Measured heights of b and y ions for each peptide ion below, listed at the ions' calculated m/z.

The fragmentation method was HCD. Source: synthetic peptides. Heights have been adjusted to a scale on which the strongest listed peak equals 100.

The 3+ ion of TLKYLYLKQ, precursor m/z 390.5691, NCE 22
mz=147.076, rel_int=21, ann=y1
mz=194.631, rel_int=6, ann=y3++
mz=215.139, rel_int=16, ann=b2
mz=253.652, rel_int=2, ann=b4++
mz=275.171, rel_int=37, ann=y2
mz=276.163, rel_int=28, ann=y4++
mz=310.194, rel_int=4, ann=b5++
mz=332.705, rel_int=3, ann=y5++
mz=343.234, rel_int=8, ann=b3
mz=388.255, rel_int=91, ann=y3
mz=391.726, rel_int=6, ann=b6++
mz=414.237, rel_int=1, ann=y6++
mz=448.268, rel_int=1, ann=b7++
mz=478.284, rel_int=100, ann=y7++
mz=506.297, rel_int=29, ann=b4
mz=512.315, rel_int=1, ann=b8++
mz=534.826, rel_int=64, ann=y8++
mz=551.319, rel_int=71, ann=y4
mz=619.381, rel_int=42, ann=b5
mz=664.403, rel_int=7, ann=y5
mz=782.445, rel_int=7, ann=b6
mz=827.466, rel_int=11, ann=y6
mz=895.529, rel_int=3, ann=b7
mz=955.561, rel_int=1, ann=y7

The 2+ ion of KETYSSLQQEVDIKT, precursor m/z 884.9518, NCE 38
mz=120.066, rel_int=1, ann=y1
mz=248.160, rel_int=100, ann=y2
mz=258.145, rel_int=34, ann=b2
mz=359.193, rel_int=18, ann=b3
mz=361.245, rel_int=18, ann=y3
mz=469.235, rel_int=6, ann=b8++
mz=476.271, rel_int=14, ann=y4
mz=522.256, rel_int=17, ann=b4
mz=533.264, rel_int=5, ann=b9++
mz=575.340, rel_int=6, ann=y5
mz=597.786, rel_int=4, ann=b10++
mz=609.288, rel_int=10, ann=b5
mz=696.320, rel_int=21, ann=b6
mz=704.383, rel_int=5, ann=y6
mz=809.404, rel_int=32, ann=b7
mz=832.441, rel_int=4, ann=y7
mz=937.463, rel_int=26, ann=b8
mz=960.500, rel_int=3, ann=y8
mz=1065.521, rel_int=9, ann=b9
mz=1073.584, rel_int=3, ann=y9
mz=1160.616, rel_int=2, ann=y10
mz=1194.564, rel_int=10, ann=b10
mz=1247.648, rel_int=3, ann=y11
mz=1293.632, rel_int=3, ann=b11
mz=1408.659, rel_int=7, ann=b12

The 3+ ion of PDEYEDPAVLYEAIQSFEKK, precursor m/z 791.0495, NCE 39
mz=147.113, rel_int=30, ann=y1
mz=213.087, rel_int=69, ann=b2
mz=275.208, rel_int=32, ann=y2
mz=276.163, rel_int=6, ann=y4++
mz=342.130, rel_int=52, ann=b3
mz=404.250, rel_int=10, ann=y3
mz=440.250, rel_int=6, ann=y7++
mz=505.193, rel_int=21, ann=b4
mz=551.319, rel_int=19, ann=y4
mz=634.235, rel_int=27, ann=b5
mz=638.351, rel_int=35, ann=y5
mz=749.262, rel_int=100, ann=b6
mz=766.409, rel_int=26, ann=y6
mz=879.493, rel_int=19, ann=y7
mz=917.352, rel_int=54, ann=b8
mz=950.531, rel_int=24, ann=y8
mz=1016.421, rel_int=25, ann=b9
mz=1079.573, rel_int=24, ann=y9
mz=1129.505, rel_int=10, ann=b10
mz=1242.636, rel_int=29, ann=y10
mz=1355.721, rel_int=14, ann=y11

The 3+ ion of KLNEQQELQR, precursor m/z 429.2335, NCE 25
mz=175.119, rel_int=19, ann=y1
mz=208.634, rel_int=8, ann=y3++
mz=242.186, rel_int=10, ann=b2
mz=243.140, rel_int=2, ann=b4++
mz=303.178, rel_int=59, ann=y2
mz=307.169, rel_int=13, ann=b5++
mz=337.185, rel_int=3, ann=y5++
mz=356.229, rel_int=14, ann=b3
mz=371.198, rel_int=7, ann=b6++
mz=401.214, rel_int=2, ann=y6++
mz=416.262, rel_int=100, ann=y3
mz=435.719, rel_int=6, ann=b7++
mz=485.272, rel_int=17, ann=b4
mz=545.304, rel_int=88, ann=y4
mz=613.330, rel_int=24, ann=b5
mz=673.363, rel_int=30, ann=y5
mz=741.389, rel_int=12, ann=b6
mz=870.432, rel_int=7, ann=b7

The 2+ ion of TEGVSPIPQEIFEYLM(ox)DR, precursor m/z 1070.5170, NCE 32
mz=175.119, rel_int=9, ann=y1
mz=231.098, rel_int=29, ann=b2
mz=288.119, rel_int=48, ann=b3
mz=290.146, rel_int=5, ann=y2
mz=387.187, rel_int=9, ann=b4
mz=437.181, rel_int=9, ann=y3
mz=474.219, rel_int=14, ann=b5
mz=550.265, rel_int=8, ann=y4
mz=571.272, rel_int=7, ann=b6
mz=684.356, rel_int=14, ann=b7
mz=713.329, rel_int=11, ann=y5
mz=728.842, rel_int=49, ann=y11++
mz=785.385, rel_int=4, ann=y12++
mz=833.911, rel_int=3, ann=y13++
mz=842.371, rel_int=11, ann=y6
mz=877.427, rel_int=3, ann=y14++
mz=989.440, rel_int=20, ann=y7
mz=1038.510, rel_int=9, ann=b10
mz=1102.524, rel_int=13, ann=y8
mz=1231.566, rel_int=15, ann=y9
mz=1359.625, rel_int=4, ann=y10
mz=1456.678, rel_int=100, ann=y11
mz=1569.762, rel_int=2, ann=y12
mz=1666.815, rel_int=23, ann=y13
mz=1753.847, rel_int=7, ann=y14

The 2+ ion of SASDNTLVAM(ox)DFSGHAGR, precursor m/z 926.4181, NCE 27
mz=159.076, rel_int=5, ann=b2
mz=175.119, rel_int=6, ann=y1
mz=232.140, rel_int=13, ann=y2
mz=303.178, rel_int=18, ann=y3
mz=361.135, rel_int=5, ann=b4
mz=440.236, rel_int=5, ann=y4
mz=475.178, rel_int=5, ann=b5
mz=497.258, rel_int=10, ann=y5
mz=576.226, rel_int=9, ann=b6
mz=584.290, rel_int=14, ann=y6
mz=689.310, rel_int=14, ann=b7
mz=731.358, rel_int=24, ann=y7
mz=746.354, rel_int=15, ann=y14++
mz=788.378, rel_int=16, ann=b8
mz=803.868, rel_int=4, ann=y15++
mz=846.385, rel_int=18, ann=y8
mz=847.384, rel_int=22, ann=y16++
mz=993.421, rel_int=34, ann=y9
mz=1064.458, rel_int=100, ann=y10
mz=1163.526, rel_int=65, ann=y11
mz=1276.610, rel_int=27, ann=y12
mz=1377.658, rel_int=10, ann=y13
mz=1491.701, rel_int=5, ann=y14
mz=1549.659, rel_int=5, ann=b15

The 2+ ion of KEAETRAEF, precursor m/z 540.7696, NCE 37
mz=166.086, rel_int=27, ann=y1
mz=458.230, rel_int=11, ann=b8++
mz=623.315, rel_int=24, ann=y5
mz=752.357, rel_int=18, ann=y6
mz=823.394, rel_int=100, ann=y7
mz=952.437, rel_int=94, ann=y8

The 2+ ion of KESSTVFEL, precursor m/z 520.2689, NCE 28
mz=132.102, rel_int=61, ann=y1
mz=258.145, rel_int=4, ann=b2
mz=261.145, rel_int=12, ann=y2
mz=316.666, rel_int=1, ann=b6++
mz=345.177, rel_int=2, ann=b3
mz=390.200, rel_int=9, ann=b7++
mz=408.213, rel_int=10, ann=y3
mz=432.209, rel_int=3, ann=b4
mz=454.722, rel_int=2, ann=b8++
mz=533.257, rel_int=10, ann=b5
mz=632.325, rel_int=100, ann=b6
mz=779.393, rel_int=72, ann=b7
mz=908.436, rel_int=67, ann=b8

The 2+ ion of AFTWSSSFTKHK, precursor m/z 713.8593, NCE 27
mz=147.113, rel_int=19, ann=y1
mz=219.113, rel_int=47, ann=b2
mz=284.172, rel_int=47, ann=y2
mz=320.160, rel_int=39, ann=b3
mz=461.243, rel_int=5, ann=y8++
mz=513.314, rel_int=8, ann=y4
mz=554.283, rel_int=28, ann=y9++
mz=604.807, rel_int=99, ann=y10++
mz=640.807, rel_int=7, ann=b11++
mz=678.341, rel_int=16, ann=y11++
mz=747.415, rel_int=14, ann=y6
mz=834.447, rel_int=38, ann=y7
mz=921.479, rel_int=100, ann=y8
mz=1107.558, rel_int=41, ann=y9
mz=1208.606, rel_int=36, ann=y10
mz=1280.606, rel_int=5, ann=b11

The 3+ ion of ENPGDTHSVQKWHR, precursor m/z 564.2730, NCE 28
mz=175.119, rel_int=3, ann=y1
mz=244.093, rel_int=11, ann=b2
mz=249.632, rel_int=1, ann=y3++
mz=312.178, rel_int=2, ann=y2
mz=313.680, rel_int=1, ann=y4++
mz=377.709, rel_int=1, ann=y5++
mz=427.243, rel_int=1, ann=y6++
mz=470.759, rel_int=2, ann=y7++
mz=498.257, rel_int=4, ann=y3
mz=539.289, rel_int=3, ann=y8++
mz=589.812, rel_int=10, ann=y9++
mz=626.352, rel_int=2, ann=y4
mz=647.326, rel_int=5, ann=y10++
mz=675.837, rel_int=15, ann=y11++
mz=724.363, rel_int=100, ann=y12++
mz=754.411, rel_int=2, ann=y5
mz=758.850, rel_int=1, ann=b13++
mz=781.385, rel_int=1, ann=y13++
mz=853.479, rel_int=1, ann=y6
mz=940.511, rel_int=2, ann=y7
mz=1065.460, rel_int=1, ann=b10
mz=1077.570, rel_int=1, ann=y8

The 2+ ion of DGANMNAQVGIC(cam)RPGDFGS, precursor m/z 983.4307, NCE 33
mz=173.056, rel_int=14, ann=b2
mz=244.093, rel_int=17, ann=b3
mz=358.136, rel_int=21, ann=b4
mz=489.176, rel_int=15, ann=b5
mz=579.241, rel_int=17, ann=y6
mz=674.256, rel_int=14, ann=b7
mz=735.342, rel_int=18, ann=y7
mz=895.373, rel_int=34, ann=y8
mz=1008.457, rel_int=9, ann=y9
mz=1065.478, rel_int=100, ann=y10
mz=1164.547, rel_int=42, ann=y11
mz=1292.605, rel_int=28, ann=y12
mz=1363.642, rel_int=16, ann=y13
mz=1477.685, rel_int=9, ann=y14

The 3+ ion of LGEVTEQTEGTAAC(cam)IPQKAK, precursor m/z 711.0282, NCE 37
mz=147.113, rel_int=24, ann=y1
mz=171.113, rel_int=42, ann=b2
mz=218.150, rel_int=10, ann=y2
mz=300.155, rel_int=44, ann=b3
mz=346.245, rel_int=16, ann=y3
mz=571.356, rel_int=100, ann=y5
mz=684.440, rel_int=10, ann=y6
mz=844.471, rel_int=14, ann=y7
mz=915.508, rel_int=12, ann=y8
mz=986.545, rel_int=14, ann=y9
mz=1144.614, rel_int=10, ann=y11
mz=1273.657, rel_int=6, ann=y12
mz=1374.705, rel_int=7, ann=y13